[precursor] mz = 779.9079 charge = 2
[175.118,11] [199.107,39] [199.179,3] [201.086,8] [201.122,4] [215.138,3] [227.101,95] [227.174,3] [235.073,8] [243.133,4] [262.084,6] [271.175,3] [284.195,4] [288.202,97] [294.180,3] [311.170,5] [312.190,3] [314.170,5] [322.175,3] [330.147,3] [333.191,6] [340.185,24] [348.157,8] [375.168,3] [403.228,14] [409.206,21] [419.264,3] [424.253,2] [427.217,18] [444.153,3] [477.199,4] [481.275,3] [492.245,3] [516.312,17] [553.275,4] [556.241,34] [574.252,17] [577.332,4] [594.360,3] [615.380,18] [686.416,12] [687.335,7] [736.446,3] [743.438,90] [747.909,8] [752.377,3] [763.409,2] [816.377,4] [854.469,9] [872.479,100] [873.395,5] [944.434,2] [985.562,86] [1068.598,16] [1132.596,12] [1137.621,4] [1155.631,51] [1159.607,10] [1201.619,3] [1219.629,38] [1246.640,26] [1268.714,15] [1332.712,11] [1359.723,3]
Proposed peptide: [Delta:H(2)C(2)]-AEISM[Oxidation]LEGAVLDIR
Assignment confidence: 85%
Other contenders: none
Modified residues: an acetaldehyde adduct on the N-terminus and oxidation on M5 | Mass error: -3.8 ppm | Explained intensity: 89% | Bonds covered: 12 of 13 | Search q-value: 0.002 | Species: Schistosoma japonicum | Measured neutral mass: 1557.801 Da | Residues the ladder does not order: A1-E2
Peak identities:
872.479,y8
288.202,y2
227.101,b2
743.438,y7
985.562,y9
1155.631,y11-64
199.107,a2
1219.629,y11
556.241,b5-18
340.185,b3
409.206,b4-18
427.217,b4
615.380,y5
574.252,b5
516.312,y4
1068.598,y10-64
1268.714,y12-64
403.228,y3
686.416,y6
1132.596,y10
1332.712,y12
175.118,y1
854.469,y8-18
348.157,internal-ISM[Oxidation]
747.909,parent-64^2+
235.073,internal-SM[Oxidation]
687.335,b6
873.395,b8
816.377,b7
477.199,internal-EISM[Oxidation]
201.122,internal-IS
243.133,internal-EI
284.195,internal-AVL
322.175,b3-18
1201.619,y11-18
330.147,internal-ISM[Oxidation]-18
752.377,b7-64
312.190,a3
271.175,y2-17
215.138,internal-EI-28
944.434,b9

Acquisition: The origin of the sample is Mus musculus. The study asks how the Rac-GEF Tiam1 controls neutrophil adhesion, migration and effector responses. Proteins binding nucleotide-free GST-Rac1-G15A were pulled down from fMLP-stimulated wild type and Tiam1 knockout mouse neutrophils and identified by mass spectrometry. For digestion, trypsin was used. Peptides were fragmented with HCD and the spectra were recorded on Orbitrap Fusion Lumos.